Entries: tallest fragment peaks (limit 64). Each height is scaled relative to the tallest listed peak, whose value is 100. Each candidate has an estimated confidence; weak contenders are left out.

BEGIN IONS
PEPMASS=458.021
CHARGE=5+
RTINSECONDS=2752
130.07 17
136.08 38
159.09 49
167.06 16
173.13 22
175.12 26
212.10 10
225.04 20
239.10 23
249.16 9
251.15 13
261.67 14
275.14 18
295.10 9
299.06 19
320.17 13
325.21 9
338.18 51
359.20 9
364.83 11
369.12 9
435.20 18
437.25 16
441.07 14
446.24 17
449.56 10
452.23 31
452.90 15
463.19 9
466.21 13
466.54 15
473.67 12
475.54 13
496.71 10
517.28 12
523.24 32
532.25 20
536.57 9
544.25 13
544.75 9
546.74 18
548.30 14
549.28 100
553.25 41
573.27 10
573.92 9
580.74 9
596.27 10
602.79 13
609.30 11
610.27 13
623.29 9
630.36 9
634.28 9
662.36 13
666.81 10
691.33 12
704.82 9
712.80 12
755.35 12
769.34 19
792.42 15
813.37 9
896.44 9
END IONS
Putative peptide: SLHVLEGC(cam)WVLYELPNYR and a calcium ion in place of two protons (+37.947 Da), position not fixed by the fragments (highly likely)
Protein match: Gamma-crystallin C (CRYGC, P07315)
Organism: Homo sapiens
Precursor neutral mass: 2285.069 Da
Labelled peaks:
| m/z | ion |
|---|---|
| 175.12 | y1 |
| 452.23 | y3 |
| 549.28 | y4 |
| 275.14 | y4++ |
| 662.36 | y5 |
| 496.71 | y7++ |
| 553.25 | y8++ |
| 602.79 | y9++ |
| 338.18 | b3 |
| 437.25 | b4 |
| 435.20 | y3-NH3 |
| 532.25 | y4-NH3 |
| 544.25 | y8-H2O++ |
| 544.75 | y8-NH3++ |
| 320.17 | b3-H2O |
| 173.13 | a2 |
| 212.10 | internal-PN |
| 251.15 | internal-LH |
| 136.08 | Imm-Y |
| 159.09 | Imm-W |

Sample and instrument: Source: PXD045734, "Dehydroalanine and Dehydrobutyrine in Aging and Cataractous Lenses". The analysed material came from Homo sapiens. Recorded for this sample: material: lens fiber cells; extract: urea-insoluble fraction. Enzymatic digestion was performed using trypsin. Instrument: Q Exactive; fragmentation: HCD.